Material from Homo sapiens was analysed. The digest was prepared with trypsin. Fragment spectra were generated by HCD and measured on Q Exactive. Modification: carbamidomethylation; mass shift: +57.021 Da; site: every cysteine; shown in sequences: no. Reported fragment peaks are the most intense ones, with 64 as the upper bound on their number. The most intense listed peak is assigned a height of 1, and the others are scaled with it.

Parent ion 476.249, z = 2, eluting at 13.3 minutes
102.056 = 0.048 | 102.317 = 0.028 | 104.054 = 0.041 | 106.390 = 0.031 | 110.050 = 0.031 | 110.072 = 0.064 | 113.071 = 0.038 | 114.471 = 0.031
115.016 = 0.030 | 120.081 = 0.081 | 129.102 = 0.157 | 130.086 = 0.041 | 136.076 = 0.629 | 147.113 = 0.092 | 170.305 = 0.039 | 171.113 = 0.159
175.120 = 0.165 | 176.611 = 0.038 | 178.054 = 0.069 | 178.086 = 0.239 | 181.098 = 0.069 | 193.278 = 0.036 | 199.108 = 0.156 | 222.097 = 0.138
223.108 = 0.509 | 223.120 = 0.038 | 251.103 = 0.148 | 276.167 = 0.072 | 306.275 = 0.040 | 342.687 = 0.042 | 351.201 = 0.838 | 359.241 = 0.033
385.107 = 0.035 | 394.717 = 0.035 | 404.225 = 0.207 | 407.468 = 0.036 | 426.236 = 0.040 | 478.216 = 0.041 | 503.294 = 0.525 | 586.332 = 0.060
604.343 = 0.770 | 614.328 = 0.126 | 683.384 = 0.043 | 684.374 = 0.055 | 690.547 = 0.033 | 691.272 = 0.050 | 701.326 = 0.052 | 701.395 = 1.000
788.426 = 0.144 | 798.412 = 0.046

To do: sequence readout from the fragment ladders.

Precursor m/z 476.249 at 2+ works out to 950.483 Da neutral mass.

Start at 19.018 (water plus a proton) and follow the y series from the C-terminus:
y1 175.120: +156.102 = R
y2 276.167: +101.047 = T
y3 404.225: +128.058 = Q
y4 503.294: +99.069 = V
y5 604.343: +101.049 = T
y6 701.395: +97.052 = P
y7 788.426: +87.031 = S
Beyond the last y ion, up to the whole peptide (MH+): 163.06 = Y

The matched peptide is YSPTVQTR, calculated mass 950.482 Da.

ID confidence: 99%
Interpreted peaks: 701.395 [y6]; 351.201 [y6(2+)]; 604.343 [y5]; 136.076 [Imm-Y]; 503.294 [y4]; 223.108 [a2]; 404.225 [y3]; 175.120 [y1]; 171.113 [PT-28 internal]; 199.108 [PT internal]; 251.103 [b2]; 788.426 [y7]; 276.167 [y2]; 181.098 [PT-18 internal]; 586.332 [y5-18]; 684.374 [y6-17]; 683.384 [y6-18]; 342.687 [y6-17(2+)]; 426.236 [PTVQ internal]; 394.717 [y7(2+)]